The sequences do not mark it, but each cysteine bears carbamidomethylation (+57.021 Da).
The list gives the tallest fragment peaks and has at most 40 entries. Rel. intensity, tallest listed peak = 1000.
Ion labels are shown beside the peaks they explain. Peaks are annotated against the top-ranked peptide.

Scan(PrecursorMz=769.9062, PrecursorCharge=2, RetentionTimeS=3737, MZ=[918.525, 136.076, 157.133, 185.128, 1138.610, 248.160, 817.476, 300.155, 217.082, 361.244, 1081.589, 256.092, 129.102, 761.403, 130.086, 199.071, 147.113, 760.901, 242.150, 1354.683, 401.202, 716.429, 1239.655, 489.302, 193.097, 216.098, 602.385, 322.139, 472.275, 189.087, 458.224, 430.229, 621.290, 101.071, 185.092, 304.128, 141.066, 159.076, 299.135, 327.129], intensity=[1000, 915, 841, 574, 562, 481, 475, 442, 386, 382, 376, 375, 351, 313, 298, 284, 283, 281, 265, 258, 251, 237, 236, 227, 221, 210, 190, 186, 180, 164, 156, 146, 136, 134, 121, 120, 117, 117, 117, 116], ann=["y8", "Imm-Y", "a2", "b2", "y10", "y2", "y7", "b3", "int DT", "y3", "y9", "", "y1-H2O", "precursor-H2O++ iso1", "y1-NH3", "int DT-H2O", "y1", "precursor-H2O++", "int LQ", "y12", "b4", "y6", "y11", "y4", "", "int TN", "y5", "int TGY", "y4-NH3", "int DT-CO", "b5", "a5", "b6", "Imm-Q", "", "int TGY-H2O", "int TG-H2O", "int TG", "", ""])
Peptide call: LADTGYTTNLQLTK
P(correct): 99%
Mods: none
Calculated monoisotopic mass: 1537.7988 Da
Error: -0.6 ppm
Matched intensity: 92%
Bond coverage: 12 of 13
Protein's organism: Brugia malayi
Stretches of unproven order: L1-A2

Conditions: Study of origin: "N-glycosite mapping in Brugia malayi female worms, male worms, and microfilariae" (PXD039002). The sample analysed here came from Brugia malayi. The study maps N-linked glycosylation sites across the proteome of the filarial parasite Brugia malayi at three host stages: adult female worms, adult male worms and microfilariae. Tryptic peptides were deglycosylated with PNGase F in 18O water, either without enrichment (total) or after Fbs1-GYR enrichment of N-glycopeptides. Each stage sample was a pooled lysate analysed in technical triplicate. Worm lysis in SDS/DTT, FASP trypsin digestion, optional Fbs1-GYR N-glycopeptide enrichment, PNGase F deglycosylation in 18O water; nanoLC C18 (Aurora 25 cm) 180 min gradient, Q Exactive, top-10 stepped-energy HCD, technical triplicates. Sample conditions: material: microfilariae; time: microfilariae; treatment: PNGase F deglycosylation in 18O water; extract: total tryptic peptides (no enrichment). The digest was prepared with trypsin. Peptides were fragmented with HCD and the spectra were recorded on Q Exactive.